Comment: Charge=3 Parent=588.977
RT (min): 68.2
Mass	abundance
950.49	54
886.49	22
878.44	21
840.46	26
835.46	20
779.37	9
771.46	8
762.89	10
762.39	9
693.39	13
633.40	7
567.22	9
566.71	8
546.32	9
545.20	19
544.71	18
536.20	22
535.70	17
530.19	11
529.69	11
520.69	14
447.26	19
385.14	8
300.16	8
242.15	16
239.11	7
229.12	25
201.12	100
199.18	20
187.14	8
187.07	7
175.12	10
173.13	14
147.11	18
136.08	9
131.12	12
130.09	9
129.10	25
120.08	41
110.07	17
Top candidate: LQSPGDDLVFFVN(deam)GKK
ID confidence: 85%
Modifications: deamidation on N13 | Calculated mass: 1763.9094 Da | Intensity explained: 29% | Protein match: Xanthine dehydrogenase/oxidase (xdh, E7F022) | Protein positions: 12-27 | Precursor neutral mass: 1763.909 Da
Annotated peaks: 120.08 -> immonium F; 129.10 -> y1-H2O; 130.09 -> y1-NH3; 147.11 -> y1; 242.15 -> b2; 385.14 -> internal PGDD; 447.26 -> y4; 546.32 -> y5; 693.39 -> y6; 762.39 -> y14^2; 762.89 -> y14^2 iso1; 840.46 -> y7

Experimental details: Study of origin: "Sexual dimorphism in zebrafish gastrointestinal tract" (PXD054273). Organism: Danio rerio. Recorded for this sample: material: gastrointestinal tract. The digest was prepared with trypsin. Tandem mass spectra were obtained on Q Exactive HF by means of HCD fragmentation.